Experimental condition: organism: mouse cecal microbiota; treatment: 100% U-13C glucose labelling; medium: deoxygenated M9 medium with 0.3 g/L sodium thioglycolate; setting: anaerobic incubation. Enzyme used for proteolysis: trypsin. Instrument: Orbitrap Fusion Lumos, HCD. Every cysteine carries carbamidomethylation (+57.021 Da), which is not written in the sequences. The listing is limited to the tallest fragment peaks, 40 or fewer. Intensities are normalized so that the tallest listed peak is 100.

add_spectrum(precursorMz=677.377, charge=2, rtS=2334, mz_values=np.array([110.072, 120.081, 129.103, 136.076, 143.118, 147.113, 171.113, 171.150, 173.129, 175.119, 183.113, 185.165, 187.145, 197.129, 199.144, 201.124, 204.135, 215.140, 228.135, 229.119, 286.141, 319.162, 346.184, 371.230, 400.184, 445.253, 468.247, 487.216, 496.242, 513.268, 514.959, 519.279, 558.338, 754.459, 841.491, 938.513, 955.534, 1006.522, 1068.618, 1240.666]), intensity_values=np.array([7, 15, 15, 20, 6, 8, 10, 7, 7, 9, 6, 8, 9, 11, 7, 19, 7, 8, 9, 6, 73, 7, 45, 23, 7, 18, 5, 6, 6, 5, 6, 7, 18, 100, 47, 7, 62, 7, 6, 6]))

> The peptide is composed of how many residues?
Number of residues: 14.

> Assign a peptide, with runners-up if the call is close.
IGDINSPVLVGGGR - very strong, 99%

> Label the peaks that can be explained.
a2	143.118
b2	171.113
y1	175.119
int. PV	197.129
int. DI-CO	201.124
int. IN	228.135
int. DI	229.119
b3	286.141
y4	346.184
int. GDIN	400.184
y5	445.253
b5-NH3	496.242
b5	513.268
y6	558.338
y8	754.459
y9	841.491
y10-NH3	938.513
y10	955.534
y11	1068.618
y13	1240.666